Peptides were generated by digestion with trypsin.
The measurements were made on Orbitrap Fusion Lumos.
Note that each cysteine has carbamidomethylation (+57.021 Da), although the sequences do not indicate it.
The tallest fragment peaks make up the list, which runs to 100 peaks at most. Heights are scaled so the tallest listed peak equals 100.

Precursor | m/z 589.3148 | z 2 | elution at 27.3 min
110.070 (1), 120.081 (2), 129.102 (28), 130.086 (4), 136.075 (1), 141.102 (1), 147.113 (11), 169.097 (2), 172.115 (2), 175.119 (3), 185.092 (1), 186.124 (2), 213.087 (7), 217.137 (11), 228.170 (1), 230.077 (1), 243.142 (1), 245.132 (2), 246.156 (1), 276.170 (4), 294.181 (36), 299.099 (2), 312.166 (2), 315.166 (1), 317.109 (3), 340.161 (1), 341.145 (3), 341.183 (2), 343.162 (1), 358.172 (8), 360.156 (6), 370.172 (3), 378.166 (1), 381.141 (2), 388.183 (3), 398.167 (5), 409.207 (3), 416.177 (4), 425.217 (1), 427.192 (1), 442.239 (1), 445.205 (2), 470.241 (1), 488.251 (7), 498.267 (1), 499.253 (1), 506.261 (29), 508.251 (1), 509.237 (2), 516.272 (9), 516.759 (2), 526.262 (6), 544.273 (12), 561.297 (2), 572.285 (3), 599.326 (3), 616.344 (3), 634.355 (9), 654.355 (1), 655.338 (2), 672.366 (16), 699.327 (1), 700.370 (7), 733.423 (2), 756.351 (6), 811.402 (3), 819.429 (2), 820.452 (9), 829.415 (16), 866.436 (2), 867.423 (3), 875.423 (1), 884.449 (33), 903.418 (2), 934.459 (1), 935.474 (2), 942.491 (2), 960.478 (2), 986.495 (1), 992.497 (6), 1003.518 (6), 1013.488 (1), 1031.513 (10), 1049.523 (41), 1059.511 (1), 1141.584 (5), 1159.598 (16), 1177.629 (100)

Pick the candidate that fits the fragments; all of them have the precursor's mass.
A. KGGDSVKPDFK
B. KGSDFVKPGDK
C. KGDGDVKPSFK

Answer: A (KGGDSVKPDFK). Matched b and y ions by option: 18 for A, 7 for B and 11 for C.

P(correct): 99%
Assignments: immonium F = 120.081, y1-H2O+ = 129.102, y1-NH3+ = 130.086, y1+ = 147.113, b2-NH3+ = 169.097, int. PD-CO = 185.092, b2+ = 186.124, int. PD = 213.087, int. VK = 228.170, int. GGD = 230.077, b3+ = 243.142, y2-H2O+ = 276.170, y2+ = 294.181, int. GGDS = 317.109, b4-H2O+ = 340.161, b4-NH3+ = 341.145, int. KPD = 341.183, b4+ = 358.172, int. PDF = 360.156, y3+ = 409.207, b5-H2O+ = 427.192, b5+ = 445.205, y4-H2O+ = 488.251, y4+ = 506.261, b6-H2O+ = 526.262, b6+ = 544.273, y5-H2O+ = 616.344, y5+ = 634.355, b7-H2O+ = 654.355, b7-NH3+ = 655.338, b7+ = 672.366, y6+ = 733.423, y7+ = 820.452, b9-H2O+ = 866.436, b9-NH3+ = 867.423, b9+ = 884.449, y8+ = 935.474, y9+ = 992.497, a10+ = 1003.518, b10+ = 1031.513, y10+ = 1049.523